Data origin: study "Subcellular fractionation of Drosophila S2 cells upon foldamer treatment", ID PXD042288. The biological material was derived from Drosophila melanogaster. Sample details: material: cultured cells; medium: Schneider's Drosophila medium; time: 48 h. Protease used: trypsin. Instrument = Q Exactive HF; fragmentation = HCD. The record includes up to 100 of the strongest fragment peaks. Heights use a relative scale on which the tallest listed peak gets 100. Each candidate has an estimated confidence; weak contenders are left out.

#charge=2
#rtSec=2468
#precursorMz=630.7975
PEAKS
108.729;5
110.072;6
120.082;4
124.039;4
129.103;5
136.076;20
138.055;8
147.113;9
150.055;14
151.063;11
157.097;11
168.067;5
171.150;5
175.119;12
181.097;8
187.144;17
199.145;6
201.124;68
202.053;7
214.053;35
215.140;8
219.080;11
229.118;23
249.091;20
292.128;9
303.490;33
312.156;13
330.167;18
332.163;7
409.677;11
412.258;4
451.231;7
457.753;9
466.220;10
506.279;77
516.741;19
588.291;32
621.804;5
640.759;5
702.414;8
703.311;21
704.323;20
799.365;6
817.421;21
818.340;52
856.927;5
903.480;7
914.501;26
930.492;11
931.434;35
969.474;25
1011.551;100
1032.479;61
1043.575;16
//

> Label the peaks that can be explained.
175.119 y1 +R, 451.231 y3 +FE, 588.291 y4 +H, 703.311 y5 +D, 818.340 y6 +D, 409.677 y6²⁺, 931.434 y7 +L, 466.220 y7²⁺, 1032.479 y8 +T, 516.741 y8²⁺, 229.118 b2 +DI, 330.167 b3 +T, 312.156 b3-H2O, 201.124 a2, 110.072 H immonium, 120.082 F immonium

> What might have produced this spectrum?
DITLDDHFER 0.99

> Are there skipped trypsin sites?
No, none.